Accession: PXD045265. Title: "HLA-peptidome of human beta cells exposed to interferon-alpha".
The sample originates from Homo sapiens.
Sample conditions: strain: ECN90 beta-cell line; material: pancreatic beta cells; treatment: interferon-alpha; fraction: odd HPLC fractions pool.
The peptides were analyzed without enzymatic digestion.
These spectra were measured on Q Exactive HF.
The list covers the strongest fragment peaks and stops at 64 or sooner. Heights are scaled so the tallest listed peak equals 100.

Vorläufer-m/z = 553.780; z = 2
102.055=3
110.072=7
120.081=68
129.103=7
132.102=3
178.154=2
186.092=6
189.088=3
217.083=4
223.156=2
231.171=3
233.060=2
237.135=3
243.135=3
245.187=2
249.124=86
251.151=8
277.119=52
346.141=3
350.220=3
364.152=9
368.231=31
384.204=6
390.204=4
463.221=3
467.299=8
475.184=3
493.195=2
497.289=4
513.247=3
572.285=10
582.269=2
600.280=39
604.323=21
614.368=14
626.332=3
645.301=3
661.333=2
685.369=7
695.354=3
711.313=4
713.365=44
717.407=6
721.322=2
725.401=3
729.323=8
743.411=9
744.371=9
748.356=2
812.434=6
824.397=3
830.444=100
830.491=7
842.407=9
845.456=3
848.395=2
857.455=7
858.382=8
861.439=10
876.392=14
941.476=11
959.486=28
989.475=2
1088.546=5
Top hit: FESEFVHIV (99%)
PTMs: none
Theoretical neutral mass: 1105.5444 Da
Matched intensity: 68%
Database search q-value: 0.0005
From protein: Probable phospholipid-transporting ATPase IIA (ATP9A, O75110)
Location: 946-954
Fragment annotation: y2 231.171, y3 368.231, y4 467.299, y5 614.368, y6 743.411, y7 830.444, y8 959.486, b2 277.119, b3 364.152, b4 493.195, b7 876.392, b8 989.475, y3-H2O 350.220, y6-H2O 725.401, y7-H2O 812.434, y8-H2O 941.476, b3-H2O 346.141, b4-H2O 475.184, b6-H2O 721.322, b7-H2O 858.382, a2 249.124, a7 848.395, ES-CO internal 189.088, ES internal 217.083, HI-CO internal 223.156, VH internal 237.135, HI internal 251.151, FVH internal 384.204, SEFV internal 463.221, FVHI internal 497.289, EFVH internal 513.247, immonium E 102.055, immonium H 110.072, immonium F 120.081